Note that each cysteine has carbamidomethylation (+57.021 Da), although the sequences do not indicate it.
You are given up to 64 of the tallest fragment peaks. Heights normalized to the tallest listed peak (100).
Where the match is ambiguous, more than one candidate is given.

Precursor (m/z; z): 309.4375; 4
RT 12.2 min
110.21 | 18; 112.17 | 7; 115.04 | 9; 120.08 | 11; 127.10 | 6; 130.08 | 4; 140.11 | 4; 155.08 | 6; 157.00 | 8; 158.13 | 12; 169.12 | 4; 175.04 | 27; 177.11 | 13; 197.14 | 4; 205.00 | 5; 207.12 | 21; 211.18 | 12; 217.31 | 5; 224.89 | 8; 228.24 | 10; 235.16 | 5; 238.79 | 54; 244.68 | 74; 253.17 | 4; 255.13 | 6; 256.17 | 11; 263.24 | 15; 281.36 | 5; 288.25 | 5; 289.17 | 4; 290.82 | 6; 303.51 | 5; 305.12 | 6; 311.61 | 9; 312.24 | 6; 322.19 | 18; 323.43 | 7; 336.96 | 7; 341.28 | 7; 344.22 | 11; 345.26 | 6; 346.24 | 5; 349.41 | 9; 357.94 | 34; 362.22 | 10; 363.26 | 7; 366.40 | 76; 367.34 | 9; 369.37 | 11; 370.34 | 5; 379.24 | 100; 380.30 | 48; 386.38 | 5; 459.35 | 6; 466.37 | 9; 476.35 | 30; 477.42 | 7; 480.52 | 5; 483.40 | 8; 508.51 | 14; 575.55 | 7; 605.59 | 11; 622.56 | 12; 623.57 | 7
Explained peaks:
175.04	y1
322.19	y2
379.24	y3
476.35	y4
238.79	y4^2
256.17	b2
369.37	b3
263.24	b4^2
622.56	b5
311.61	b5^2
158.13	y1-17
362.22	y3-17
228.24	a2
341.28	a3
110.21	Imm-H
120.08	Imm-F
477.42	y4 isotope
Peptide: RVIRPHPGFR (99%)
Modifications: none; Calculated monoisotopic mass: 1233.7207 Da; Precursor error: +0.2 ppm; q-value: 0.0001; From protein: Cobaltochelatase subunit CobS (cobS, A0A1S1NV46); Location: 170-179; Precursor neutral mass: 1233.721 Da; Order not shown by the fragments: R1-V2

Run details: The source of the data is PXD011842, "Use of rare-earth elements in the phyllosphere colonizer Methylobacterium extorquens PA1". The sample material stems from Methylorubrum extorquens PA1. The sample: strain: PA1; material: bacterial cells. Protease for the digest: trypsin. Setup: Orbitrap Fusion, HCD. MS2 resolution: low (0.5 m/z tolerance).